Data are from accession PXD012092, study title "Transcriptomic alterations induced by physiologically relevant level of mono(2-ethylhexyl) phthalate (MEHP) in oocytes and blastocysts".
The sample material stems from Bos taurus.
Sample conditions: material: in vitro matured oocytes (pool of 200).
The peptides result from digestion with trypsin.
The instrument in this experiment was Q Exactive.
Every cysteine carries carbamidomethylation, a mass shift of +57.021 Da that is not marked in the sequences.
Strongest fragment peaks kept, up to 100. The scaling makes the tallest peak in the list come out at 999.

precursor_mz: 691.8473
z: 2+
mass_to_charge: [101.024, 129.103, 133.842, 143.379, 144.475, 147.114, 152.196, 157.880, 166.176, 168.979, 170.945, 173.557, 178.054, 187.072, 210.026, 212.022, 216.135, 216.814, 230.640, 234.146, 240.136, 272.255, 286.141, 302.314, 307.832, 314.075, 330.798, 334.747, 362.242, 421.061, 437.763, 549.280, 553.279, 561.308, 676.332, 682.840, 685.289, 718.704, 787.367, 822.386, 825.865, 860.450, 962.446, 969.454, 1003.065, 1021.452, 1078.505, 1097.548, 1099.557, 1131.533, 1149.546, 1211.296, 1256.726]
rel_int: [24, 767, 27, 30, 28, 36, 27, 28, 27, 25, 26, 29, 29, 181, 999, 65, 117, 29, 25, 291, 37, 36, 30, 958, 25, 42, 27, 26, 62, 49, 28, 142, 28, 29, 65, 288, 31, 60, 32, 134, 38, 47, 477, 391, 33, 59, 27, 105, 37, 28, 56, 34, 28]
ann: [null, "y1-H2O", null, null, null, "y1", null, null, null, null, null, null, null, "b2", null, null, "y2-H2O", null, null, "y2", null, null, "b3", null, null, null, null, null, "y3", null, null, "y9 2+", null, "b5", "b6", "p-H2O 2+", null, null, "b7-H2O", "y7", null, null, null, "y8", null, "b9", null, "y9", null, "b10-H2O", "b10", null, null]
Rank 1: EGVKFDESEKSK, 0.99
Calculated mass: 1381.6725 Da
Mass error: +5.4 ppm
Share of listed intensity explained: 45%
Bonds covered: 8 of 11
Source protein: Endoplasmin (HSP90B1, Q95M18)
Precursor neutral mass: 1381.680 Da